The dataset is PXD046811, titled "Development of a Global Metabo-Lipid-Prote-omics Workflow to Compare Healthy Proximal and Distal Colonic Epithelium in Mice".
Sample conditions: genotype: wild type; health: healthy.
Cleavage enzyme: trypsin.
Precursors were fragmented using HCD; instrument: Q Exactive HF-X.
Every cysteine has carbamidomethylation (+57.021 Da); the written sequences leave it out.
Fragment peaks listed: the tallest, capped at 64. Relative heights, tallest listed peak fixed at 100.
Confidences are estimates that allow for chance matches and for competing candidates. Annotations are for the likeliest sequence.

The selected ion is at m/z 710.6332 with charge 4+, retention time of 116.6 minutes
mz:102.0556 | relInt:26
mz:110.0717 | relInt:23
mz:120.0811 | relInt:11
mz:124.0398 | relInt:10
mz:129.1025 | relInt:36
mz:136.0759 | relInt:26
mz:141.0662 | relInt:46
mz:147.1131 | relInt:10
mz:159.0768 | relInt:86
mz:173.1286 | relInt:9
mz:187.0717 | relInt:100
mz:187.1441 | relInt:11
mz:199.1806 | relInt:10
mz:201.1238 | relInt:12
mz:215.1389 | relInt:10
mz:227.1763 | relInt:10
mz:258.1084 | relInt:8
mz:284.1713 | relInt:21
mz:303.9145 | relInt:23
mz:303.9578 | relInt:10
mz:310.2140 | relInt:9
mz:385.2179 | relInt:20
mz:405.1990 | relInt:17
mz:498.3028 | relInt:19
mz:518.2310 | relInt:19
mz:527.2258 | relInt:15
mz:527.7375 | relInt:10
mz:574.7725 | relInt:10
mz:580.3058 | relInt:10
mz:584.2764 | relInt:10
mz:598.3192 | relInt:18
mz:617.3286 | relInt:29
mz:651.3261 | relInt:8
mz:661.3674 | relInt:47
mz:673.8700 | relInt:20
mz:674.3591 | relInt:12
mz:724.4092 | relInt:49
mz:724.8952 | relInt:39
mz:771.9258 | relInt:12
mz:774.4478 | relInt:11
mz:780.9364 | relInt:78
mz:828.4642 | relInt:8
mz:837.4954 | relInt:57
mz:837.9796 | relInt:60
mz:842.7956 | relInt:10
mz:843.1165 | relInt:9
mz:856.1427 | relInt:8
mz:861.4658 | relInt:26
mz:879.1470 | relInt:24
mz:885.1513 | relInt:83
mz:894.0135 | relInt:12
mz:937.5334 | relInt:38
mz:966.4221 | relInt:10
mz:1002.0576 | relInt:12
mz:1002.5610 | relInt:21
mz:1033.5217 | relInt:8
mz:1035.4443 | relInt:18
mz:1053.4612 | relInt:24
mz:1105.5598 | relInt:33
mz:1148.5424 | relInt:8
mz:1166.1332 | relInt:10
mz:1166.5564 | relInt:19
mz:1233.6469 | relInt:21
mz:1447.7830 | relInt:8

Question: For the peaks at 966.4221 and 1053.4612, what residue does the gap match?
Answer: The gap equals 87.0391 and corresponds to serine (S), which has a residue mass of 87.0320.

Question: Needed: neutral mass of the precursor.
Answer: Evaluating 4 × (m/z − 1.00728) gives 2838.504 Da.

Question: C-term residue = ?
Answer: Lysine (K)

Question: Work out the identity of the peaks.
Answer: {"y1 +K": 147.11, "y2 +H": 284.17, "y3 +T": 385.22, "y4 +L": 498.30, "y5 +Y": 661.37, "y6 +I": 774.45, "y9 +DDT": 1105.56, "y10 +K": 1233.65, "y10 2+": 617.33, "y11 2+ +I": 673.87, "y12 +T": 1447.78, "y13 2+ +I": 780.94, "y15 2+ +IL": 894.01, "y16 2+ +S": 937.53, "y17 2+ +E": 1002.06, "y20 2+ +SQI": 1166.13, "y23 3+ +GGH": 861.47, "y24 3+ +A": 885.15, "b2 +GE": 187.07, "b3 +A": 258.11, "b10": 966.42, "b11 +S": 1053.46, "b11 2+": 527.23, "b12 +I": 1166.56, "b20 2+": 1033.52, "y1-H2O": 129.10, "y13-H2O 2+": 771.93, "y14-H2O 2+": 828.46, "b11-H2O": 1035.44, "b11-H2O 2+": 518.23, "b12-H2O": 1148.54, "b12-H2O 2+": 574.77, "a2": 159.08, "internal SI-CO": 173.13, "internal IT-CO": 187.14, "internal IL-CO": 199.18, "internal SI": 201.12, "internal IT": 215.14, "internal IL": 227.18, "immonium E": 102.06, "immonium H": 110.07, "immonium Y": 136.08, "y17 2+ M+1": 1002.56}

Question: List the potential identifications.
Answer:
1. GEAGGHSQIESILITIKDDTIYLTHK (0.90)

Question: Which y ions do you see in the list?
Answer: y1, y2, y3, y4, y5, y6, y9, y10, y11, y12, y13, y15, y16, y17, y20, y23 and y24.

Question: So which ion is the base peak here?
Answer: The peak at m/z 187.0717 is assigned to b2, which represents the first 2 residues (GE), charge 1+.